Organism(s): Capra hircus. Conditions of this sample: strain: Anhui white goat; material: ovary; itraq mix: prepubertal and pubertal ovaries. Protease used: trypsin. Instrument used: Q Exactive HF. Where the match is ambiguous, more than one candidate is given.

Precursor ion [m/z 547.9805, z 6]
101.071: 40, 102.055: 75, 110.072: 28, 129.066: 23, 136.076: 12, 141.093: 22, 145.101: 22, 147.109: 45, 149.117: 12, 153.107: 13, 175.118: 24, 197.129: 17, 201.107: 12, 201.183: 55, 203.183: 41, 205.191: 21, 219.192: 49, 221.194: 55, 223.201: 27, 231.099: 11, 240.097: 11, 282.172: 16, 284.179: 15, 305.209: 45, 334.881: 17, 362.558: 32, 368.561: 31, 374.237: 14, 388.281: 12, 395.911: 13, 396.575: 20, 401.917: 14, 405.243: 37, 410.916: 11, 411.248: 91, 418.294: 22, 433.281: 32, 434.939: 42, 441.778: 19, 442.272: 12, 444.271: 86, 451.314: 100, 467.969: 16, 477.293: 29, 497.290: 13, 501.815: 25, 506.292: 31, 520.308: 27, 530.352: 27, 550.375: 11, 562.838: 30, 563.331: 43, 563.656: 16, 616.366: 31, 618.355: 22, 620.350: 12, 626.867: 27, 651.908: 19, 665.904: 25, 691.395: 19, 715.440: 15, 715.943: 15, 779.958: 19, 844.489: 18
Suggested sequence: (itraq8)-QK(itraq8)HTQVVEELTEQLEQFK(itraq8)R
How sure: 99%
Modifications: an iTRAQ 8-plex tag on the N-terminus, an iTRAQ 8-plex tag on K2 and an iTRAQ 8-plex tag on K18 | Molecular formula: C124[13C]21H240N39[15N]3O43 | Theoretical neutral mass: 3281.8500 Da | Error: -3.2 ppm | Cleavages seen: 14 of 18 | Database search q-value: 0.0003 | Neutral mass: 3281.839 Da | Order not fixed by the main ion series: Q1-K2, L10-T11, Q16-K18
Interpreted peaks: 175.118: y1, 441.778: y4^2, 506.292: y5^2, 562.838: y6^2, 626.867: y7^2, 691.395: y8^2, 433.281: b2^2, 501.815: b3^2, 334.881: b3^3, 368.561: b4^3, 616.366: b5^2, 411.248: b5^3, 665.904: b6^2, 444.271: b6^3, 715.440: b7^2, 477.293: b7^3, 779.958: b8^2, 520.308: b8^3, 844.489: b9^2, 563.331: b9^3, 497.290: y5-H2O^2, 618.355: y7-NH3^2, 101.071: imm. Q, 102.055: imm. E, 110.072: imm. H, 305.209: intact tag, 715.943: b7^2 iso1